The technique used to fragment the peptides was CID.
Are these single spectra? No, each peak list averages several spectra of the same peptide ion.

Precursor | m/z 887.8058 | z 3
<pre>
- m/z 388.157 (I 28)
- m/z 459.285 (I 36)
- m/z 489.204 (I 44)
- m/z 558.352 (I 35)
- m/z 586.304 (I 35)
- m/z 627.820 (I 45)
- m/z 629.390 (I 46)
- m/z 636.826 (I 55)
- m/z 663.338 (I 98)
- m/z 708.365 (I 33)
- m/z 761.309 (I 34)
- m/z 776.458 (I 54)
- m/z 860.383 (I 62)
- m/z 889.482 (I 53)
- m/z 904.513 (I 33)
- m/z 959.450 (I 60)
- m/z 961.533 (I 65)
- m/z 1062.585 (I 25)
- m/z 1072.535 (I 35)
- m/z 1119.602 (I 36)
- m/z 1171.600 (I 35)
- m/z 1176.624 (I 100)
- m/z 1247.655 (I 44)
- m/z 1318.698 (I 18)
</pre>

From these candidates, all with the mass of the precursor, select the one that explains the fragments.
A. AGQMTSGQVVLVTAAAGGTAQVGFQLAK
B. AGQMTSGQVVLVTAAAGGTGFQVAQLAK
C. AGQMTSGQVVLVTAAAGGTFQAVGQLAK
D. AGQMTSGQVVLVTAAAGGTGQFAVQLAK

Option D: AGQMTSGQVVLVTAAAGGTGQFAVQLAK.

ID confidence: 99%
Labelled peaks: 459.285 [y4], 558.352 [y5], 629.390 [y6], 776.458 [y7], 904.513 [y8], 961.533 [y9], 1062.585 [y10], 1119.602 [y11], 1176.624 [y12], 1247.655 [y13], 1318.698 [y14], 388.157 [b4], 489.204 [b5], 761.309 [b8], 860.383 [b9], 959.450 [b10], 1072.535 [b11], 1171.600 [b12]